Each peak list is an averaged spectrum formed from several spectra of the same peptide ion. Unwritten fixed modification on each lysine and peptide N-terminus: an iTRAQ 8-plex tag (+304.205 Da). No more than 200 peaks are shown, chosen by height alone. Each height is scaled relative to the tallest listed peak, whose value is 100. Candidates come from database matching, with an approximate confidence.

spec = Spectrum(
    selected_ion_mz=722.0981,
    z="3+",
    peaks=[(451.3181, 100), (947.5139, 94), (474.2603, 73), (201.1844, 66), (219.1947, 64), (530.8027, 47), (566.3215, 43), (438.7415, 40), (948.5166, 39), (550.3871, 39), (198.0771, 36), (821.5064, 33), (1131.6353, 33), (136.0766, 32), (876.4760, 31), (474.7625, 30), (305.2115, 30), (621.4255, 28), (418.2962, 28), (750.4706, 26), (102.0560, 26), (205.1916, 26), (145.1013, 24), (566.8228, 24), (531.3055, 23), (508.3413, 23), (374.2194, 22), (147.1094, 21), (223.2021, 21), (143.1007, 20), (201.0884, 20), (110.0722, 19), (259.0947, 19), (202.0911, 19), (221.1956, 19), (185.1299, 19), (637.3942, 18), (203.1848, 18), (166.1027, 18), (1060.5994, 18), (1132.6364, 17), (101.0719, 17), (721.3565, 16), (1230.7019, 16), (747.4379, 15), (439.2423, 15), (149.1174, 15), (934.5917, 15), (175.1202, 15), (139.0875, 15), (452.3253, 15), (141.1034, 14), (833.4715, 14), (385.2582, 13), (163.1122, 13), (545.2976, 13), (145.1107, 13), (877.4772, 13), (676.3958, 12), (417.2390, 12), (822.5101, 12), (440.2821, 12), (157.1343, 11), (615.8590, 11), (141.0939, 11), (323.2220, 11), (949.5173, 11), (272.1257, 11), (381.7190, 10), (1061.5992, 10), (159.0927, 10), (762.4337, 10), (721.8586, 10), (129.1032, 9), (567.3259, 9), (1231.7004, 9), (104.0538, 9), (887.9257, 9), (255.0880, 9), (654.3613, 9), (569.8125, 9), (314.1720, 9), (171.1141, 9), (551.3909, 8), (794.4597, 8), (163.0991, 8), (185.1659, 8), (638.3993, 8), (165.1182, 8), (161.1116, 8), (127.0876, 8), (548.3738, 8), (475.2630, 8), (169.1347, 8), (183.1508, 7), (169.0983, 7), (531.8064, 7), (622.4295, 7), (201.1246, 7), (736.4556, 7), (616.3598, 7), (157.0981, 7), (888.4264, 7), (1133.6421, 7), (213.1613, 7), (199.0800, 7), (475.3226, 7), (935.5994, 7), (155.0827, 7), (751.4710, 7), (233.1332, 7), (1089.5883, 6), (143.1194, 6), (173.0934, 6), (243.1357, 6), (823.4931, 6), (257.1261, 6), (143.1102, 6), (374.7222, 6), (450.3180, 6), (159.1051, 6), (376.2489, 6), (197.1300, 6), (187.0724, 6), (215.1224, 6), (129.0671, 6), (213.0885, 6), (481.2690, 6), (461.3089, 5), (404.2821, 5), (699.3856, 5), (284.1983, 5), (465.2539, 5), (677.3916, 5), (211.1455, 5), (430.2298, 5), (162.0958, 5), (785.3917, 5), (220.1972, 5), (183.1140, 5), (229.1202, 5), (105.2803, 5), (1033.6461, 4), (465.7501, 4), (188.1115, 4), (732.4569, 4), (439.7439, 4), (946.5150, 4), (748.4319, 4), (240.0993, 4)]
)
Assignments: immonium E 102.0560, internal-AEA 272.1257, internal-LAV 284.1983, whole tag 305.2115, internal-EAL 314.1720, b1 418.2962, y1 451.3181, y1 iso1 452.3253, b2 475.3226, y2 550.3871, y2 iso1 551.3909, y3 621.4255, y3 iso1 622.4295, b4 676.3958, b4 iso1 677.3916, y4-H2O 732.4569, b5 747.4379, b5 iso1 748.4319, y4 750.4706, y4 iso1 751.4710, y5 821.5064, y5 iso1 822.5101, b6 876.4760, b6 iso1 877.4772, y6 934.5917, y6 iso1 935.5994, b7 947.5139, b7 iso1 948.5166, b7 iso2 949.5173, b8 1060.5994, b8 iso1 1061.5992, b9 1131.6353, b9 iso1 1132.6364, b9 iso2 1133.6421, b10 1230.7019, b10 iso1 1231.7004
Interpretation: LGSNAEALAVIAEAVK [very strong]
Formula: C82[13C]14H166N24[15N]2O29; Explained intensity: 33%; Bond coverage: 14 of 15

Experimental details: The origin of the sample is Escherichia coli. The method of fragmentation was HCD.